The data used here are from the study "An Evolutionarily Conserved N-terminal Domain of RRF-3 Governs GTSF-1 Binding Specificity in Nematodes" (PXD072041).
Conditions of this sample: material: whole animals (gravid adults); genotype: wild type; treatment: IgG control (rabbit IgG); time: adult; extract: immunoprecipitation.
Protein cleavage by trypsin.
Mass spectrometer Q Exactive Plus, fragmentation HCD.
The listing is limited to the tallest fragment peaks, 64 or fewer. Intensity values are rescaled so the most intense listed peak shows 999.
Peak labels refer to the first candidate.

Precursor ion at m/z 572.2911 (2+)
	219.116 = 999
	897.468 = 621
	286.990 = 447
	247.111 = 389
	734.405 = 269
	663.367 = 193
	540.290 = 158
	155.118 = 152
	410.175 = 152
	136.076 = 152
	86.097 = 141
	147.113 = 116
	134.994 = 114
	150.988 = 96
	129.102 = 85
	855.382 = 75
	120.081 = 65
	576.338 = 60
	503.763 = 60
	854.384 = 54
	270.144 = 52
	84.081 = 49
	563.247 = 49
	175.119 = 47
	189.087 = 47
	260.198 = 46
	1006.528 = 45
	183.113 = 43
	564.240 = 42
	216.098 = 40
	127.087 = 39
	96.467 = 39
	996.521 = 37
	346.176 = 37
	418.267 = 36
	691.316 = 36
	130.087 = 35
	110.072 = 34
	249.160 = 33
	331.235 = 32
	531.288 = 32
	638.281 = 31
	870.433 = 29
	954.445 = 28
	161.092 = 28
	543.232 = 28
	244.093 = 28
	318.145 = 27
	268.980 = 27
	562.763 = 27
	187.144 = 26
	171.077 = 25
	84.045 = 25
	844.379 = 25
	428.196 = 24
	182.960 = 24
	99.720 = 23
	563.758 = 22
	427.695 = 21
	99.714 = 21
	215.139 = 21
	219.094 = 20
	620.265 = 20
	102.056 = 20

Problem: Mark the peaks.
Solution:
* 147.113 = y(1)
* 260.198 = y(2)
* 331.235 = y(3)
* 418.267 = y(4)
* 576.338 = y(6)
* 663.367 = y(7)
* 734.405 = y(8)
* 897.468 = y(9)
* 247.111 = b(2)
* 410.175 = b(3)
* 129.102 = y(1)-H2O
* 130.087 = y(1)-NH3
* 183.113 = b(2)-CH4SO
* 346.176 = b(3)-CH4SO
* 219.116 = a(2)
* 540.290 = parent-CH4SO(2+)
* 84.081 = immonium K-NH3
* 86.097 = immonium L/I
* 136.076 = immonium Y

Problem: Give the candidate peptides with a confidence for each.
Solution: M[+15.9949]VYASSASAIK
Confidence: 99%
Close rivals: n/a

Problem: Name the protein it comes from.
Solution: Unc-60 (WBGene00106477, A0A2A6BRP5, Pristionchus pacificus), residues 126 to 136.

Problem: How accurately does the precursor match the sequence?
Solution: Calc. m/z 572.2894, error +3.0 ppm.

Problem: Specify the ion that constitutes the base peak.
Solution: m/z 219.116 represents a(2), namely the first 2 residues (MV), charge 1+, minus CO.